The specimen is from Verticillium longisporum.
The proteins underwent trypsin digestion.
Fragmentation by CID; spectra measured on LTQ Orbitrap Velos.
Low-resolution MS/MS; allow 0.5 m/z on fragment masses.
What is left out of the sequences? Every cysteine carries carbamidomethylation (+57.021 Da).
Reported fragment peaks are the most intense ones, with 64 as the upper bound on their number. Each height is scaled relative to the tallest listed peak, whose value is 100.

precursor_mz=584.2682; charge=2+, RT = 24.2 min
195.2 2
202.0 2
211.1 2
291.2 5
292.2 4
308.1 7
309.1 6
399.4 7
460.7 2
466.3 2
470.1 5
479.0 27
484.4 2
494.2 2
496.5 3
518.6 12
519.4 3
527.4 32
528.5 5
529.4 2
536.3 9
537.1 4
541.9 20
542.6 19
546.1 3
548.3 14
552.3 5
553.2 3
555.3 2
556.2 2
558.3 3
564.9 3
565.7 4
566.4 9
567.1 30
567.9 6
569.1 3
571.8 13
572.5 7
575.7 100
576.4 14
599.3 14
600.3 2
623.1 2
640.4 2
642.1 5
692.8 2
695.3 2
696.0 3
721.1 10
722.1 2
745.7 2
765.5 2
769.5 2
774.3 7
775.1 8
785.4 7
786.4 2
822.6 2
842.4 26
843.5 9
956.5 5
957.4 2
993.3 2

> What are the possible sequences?
NPNGWAESHR (prob. 0.99)

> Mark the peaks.
b3-H2O	308.1
y3	399.4
y8++	479.0
y9++	527.4
b5-NH3	552.3
precursor-H2O++	575.7
y5	599.3
y5 isotope	600.3
b6	640.4
b7	769.5
y6	785.4
y6 isotope	786.4
y7	842.4
y7 isotope	843.5
y8	956.5
y8 isotope	957.4

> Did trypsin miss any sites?
None were missed.

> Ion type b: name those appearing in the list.
b6 and b7.

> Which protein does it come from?
lytic cellulose monooxygenase (C4-dehydrogenating) (BN1723_004864, A0A0G4N2R7), residues 92 to 101 (other genes whose proteins hold it: 5).

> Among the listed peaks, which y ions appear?
y3, y5, y6, y7, y8 and y9.